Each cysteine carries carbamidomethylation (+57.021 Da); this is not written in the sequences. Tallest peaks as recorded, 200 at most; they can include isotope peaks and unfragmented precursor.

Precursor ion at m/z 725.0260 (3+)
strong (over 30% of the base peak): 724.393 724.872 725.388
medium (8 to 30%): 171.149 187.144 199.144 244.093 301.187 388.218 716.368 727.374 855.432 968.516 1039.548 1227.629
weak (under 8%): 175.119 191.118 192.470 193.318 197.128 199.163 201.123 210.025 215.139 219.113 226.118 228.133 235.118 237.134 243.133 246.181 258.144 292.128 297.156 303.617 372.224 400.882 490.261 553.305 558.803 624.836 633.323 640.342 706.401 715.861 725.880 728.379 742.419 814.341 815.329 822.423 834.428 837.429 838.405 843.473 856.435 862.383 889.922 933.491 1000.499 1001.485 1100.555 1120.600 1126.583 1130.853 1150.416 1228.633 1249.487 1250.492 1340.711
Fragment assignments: 246.18 -> y2, 640.34 -> y5, 727.37 -> y6, 855.43 -> y7, 968.52 -> y8, 1039.55 -> y9, 1126.58 -> y10, 1227.63 -> y11, 1340.71 -> y12, 215.14 -> b2, 837.43 -> y7-H2O, 838.41 -> y7-NH3, 197.13 -> b2-H2O, 814.34 -> b7-H2O, 815.33 -> b7-NH3, 187.14 -> a2, 301.19 -> a3, 237.13 -> int HV, 243.13 -> int EI, 244.09 -> int NE, 728.38 -> y6 isotope, 856.44 -> y7 isotope, 1228.63 -> y11 isotope
Sequence: LTNENMEITSALQSEQHVK at M+1 (0.90)
PTMs: none
Chemical formula: C90H150N26O34S
Theoretical neutral mass: 2171.0528 Da
Matched intensity: 32%
Residues the ladder does not order: L1-T2, N3-E7, E15-H17, V18-K19

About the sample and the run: Organism: Homo sapiens. For digestion, trypsin was used. The fragments were produced by HCD.